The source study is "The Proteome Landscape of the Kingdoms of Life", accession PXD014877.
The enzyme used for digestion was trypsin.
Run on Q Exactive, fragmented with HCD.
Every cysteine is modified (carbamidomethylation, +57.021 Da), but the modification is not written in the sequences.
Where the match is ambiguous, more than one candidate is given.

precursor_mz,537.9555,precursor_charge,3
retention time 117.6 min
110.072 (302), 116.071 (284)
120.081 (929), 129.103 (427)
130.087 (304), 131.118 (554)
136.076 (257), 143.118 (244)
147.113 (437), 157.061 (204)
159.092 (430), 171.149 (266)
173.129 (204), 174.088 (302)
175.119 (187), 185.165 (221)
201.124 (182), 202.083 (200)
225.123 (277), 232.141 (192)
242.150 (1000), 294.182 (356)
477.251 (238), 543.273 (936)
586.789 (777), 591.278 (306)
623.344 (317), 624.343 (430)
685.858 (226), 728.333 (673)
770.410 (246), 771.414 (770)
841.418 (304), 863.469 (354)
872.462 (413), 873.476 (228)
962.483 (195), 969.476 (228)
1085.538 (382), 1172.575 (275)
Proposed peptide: LQVVSPFLHETEGR (prob. 99%)
Modified residues: none
Calculated monoisotopic mass: 1610.8417 Da
Error: +1.9 ppm
Explained intensity: 45%
From protein: AT-rich interaction domain 5A (ARID5A, A0A8V0Z7Z6)
Measured neutral mass: 1610.845 Da
Peak annotations: 110.072 immonium H, 120.081 immonium F, 175.119 y1, 225.123 b2-NH3, 232.141 y2, 242.150 b2, 543.273 y9^2, 586.789 y10^2, 591.278 y5, 685.858 y12^2, 728.333 y6, 841.418 y7, 1085.538 y9, 1172.575 y10